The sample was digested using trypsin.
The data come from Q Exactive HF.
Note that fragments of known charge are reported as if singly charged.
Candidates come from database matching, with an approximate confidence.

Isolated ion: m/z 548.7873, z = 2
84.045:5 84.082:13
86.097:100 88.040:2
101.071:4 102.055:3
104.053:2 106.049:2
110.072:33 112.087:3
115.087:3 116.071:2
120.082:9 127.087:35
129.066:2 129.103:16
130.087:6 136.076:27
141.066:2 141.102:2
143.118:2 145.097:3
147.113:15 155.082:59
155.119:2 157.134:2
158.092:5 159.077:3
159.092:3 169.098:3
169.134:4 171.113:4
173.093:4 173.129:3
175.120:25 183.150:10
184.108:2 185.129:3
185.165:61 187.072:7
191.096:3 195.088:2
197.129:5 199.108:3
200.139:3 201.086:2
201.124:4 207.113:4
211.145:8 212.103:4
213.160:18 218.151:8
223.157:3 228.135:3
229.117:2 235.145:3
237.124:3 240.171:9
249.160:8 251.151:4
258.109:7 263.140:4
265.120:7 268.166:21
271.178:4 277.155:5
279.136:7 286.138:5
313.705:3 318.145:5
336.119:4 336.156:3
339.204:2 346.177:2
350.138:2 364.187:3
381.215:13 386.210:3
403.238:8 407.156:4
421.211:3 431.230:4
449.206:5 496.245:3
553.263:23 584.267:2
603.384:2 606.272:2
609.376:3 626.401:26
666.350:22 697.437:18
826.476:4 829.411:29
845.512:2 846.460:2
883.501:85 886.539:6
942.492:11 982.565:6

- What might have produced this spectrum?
  GPLYIGDYAK - very high

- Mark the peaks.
  84.082 is imm K-NH3; 86.097 is imm L/I; 88.040 is imm D; 127.087 is a2; 129.103 is y1-H2O; 130.087 is y1-NH3; 136.076 is imm Y; 143.118 is internal IG-CO; 147.113 is y1; 155.082 is b2; 171.113 is internal IG; 183.150 is internal PL-CO; 200.139 is y2-H2O; 201.124 is y2-NH3; 211.145 is internal PL; 218.151 is y2; 240.171 is a3; 249.160 is internal LY-CO; 268.166 is b3; 277.155 is internal LY; 336.119 is internal GDY; 350.138 is internal DYA; 364.187 is y3-NH3; 381.215 is y3; 403.238 is a4; 407.156 is internal GDYA; 431.230 is b4; 449.206 is internal YIGD; 496.245 is y4; 553.263 is y5; 666.350 is y6; 829.411 is y7; 942.492 is y8

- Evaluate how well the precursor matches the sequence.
  We calculate m/z 548.7873, so the error is 0.0 ppm.

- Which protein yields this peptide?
  D-glycero-alpha-D-manno-heptose 1-phosphate guanylyltransferase (hddC2, A0ABY3ZGF4), residues 266 to 275.